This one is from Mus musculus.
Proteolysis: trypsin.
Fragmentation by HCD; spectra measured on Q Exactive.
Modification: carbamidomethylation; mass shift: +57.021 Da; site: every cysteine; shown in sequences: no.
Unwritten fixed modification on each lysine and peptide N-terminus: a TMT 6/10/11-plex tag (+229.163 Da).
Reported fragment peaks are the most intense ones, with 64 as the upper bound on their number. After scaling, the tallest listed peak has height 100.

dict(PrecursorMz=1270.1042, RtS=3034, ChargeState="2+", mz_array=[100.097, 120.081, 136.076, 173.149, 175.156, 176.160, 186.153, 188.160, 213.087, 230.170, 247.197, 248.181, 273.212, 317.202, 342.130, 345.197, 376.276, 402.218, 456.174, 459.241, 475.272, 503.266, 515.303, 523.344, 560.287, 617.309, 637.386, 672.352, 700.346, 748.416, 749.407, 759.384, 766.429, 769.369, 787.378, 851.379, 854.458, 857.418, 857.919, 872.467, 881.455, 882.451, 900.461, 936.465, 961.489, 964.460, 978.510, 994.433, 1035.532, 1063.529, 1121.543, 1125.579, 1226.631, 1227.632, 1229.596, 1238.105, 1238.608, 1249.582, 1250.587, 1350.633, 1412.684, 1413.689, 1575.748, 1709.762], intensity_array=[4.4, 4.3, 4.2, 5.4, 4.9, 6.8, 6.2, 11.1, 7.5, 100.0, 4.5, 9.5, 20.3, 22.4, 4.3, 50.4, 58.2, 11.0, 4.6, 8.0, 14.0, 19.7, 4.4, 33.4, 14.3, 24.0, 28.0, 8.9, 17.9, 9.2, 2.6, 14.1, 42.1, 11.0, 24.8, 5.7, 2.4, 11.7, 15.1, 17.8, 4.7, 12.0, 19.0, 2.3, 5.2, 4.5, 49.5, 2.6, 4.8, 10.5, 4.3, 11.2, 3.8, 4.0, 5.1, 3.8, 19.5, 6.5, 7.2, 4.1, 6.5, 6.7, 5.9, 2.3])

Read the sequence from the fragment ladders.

Taking the precursor at m/z 1270.1042 with its charge of 2+, we get a neutral mass of 2538.194 Da.

y series, reading in from the C-terminus, initial value water plus a proton (19.018):
y1 376.276: +357.258 = K(+229.16)
y2 523.344: +147.068 = F
y3 637.386: +114.042 = N
y4 766.429: +129.043 = E
y5 881.455: +115.026 = D
y6 978.510: +97.055 = P
y7 1125.579: +147.069 = F
y8 1226.631: +101.052 = T
y10 1412.684: +186.053 = a gap that could be A + D, or E + G
y11 1575.748: +163.064 = Y
MH+ exceeds the last y ion by 963.45, corresponding to a gap that this step does not resolve

b series, read from the N-terminus, beginning at a proton (1.007):
b1 345.197: +344.190 = D with the terminal +229.16
b2 402.218: +57.021 = G
b3 503.266: +101.048 = T
b4 560.287: +57.021 = G
b5 617.309: +57.022 = G
b7 851.379: +234.070 = a gap that could be M(+15.99) + S
b8 964.460: +113.081 = L/I

Sequence with mass gaps: DGTGG[234.070 Da]LY[186.053 Da]TFPDENFK. Each L may be isoleucine.

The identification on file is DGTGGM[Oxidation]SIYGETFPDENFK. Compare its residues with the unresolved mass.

234.070: M[Oxidation]S, 234.067 by calculation
186.053: GE, 186.064 by calculation
Calculated mass 2538.199 Da; observed 2538.194 Da.

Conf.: near certain, 99%
Fragment annotation: {"376.28": "y1", "523.34": "y2", "637.39": "y3", "766.43": "y4", "881.46": "y5", "978.51": "y6", "1125.58": "y7", "1226.63": "y8", "1412.68": "y10", "1575.75": "y11", "345.20": "b1", "402.22": "b2", "503.27": "b3", "560.29": "b4", "617.31": "b5", "851.38": "b7", "964.46": "b8", "748.42": "y4-H2O", "749.41": "y4-NH3", "961.49": "y6-NH3", "700.35": "b6-CH4SO", "787.38": "b7-CH4SO", "900.46": "b8-CH4SO", "1063.53": "b9-CH4SO", "1249.58": "b11-CH4SO", "1350.63": "b12-CH4SO", "317.20": "a1", "475.27": "a3", "936.47": "a8", "1238.11": "prec-CH4SO^2", "213.09": "internal PD", "342.13": "internal PDE", "456.17": "internal PDEN", "120.08": "imm F", "136.08": "imm Y", "230.17": "intact tag", "1227.63": "y8+i", "1250.59": "b11-CH4SO+i", "1413.69": "y10+i"}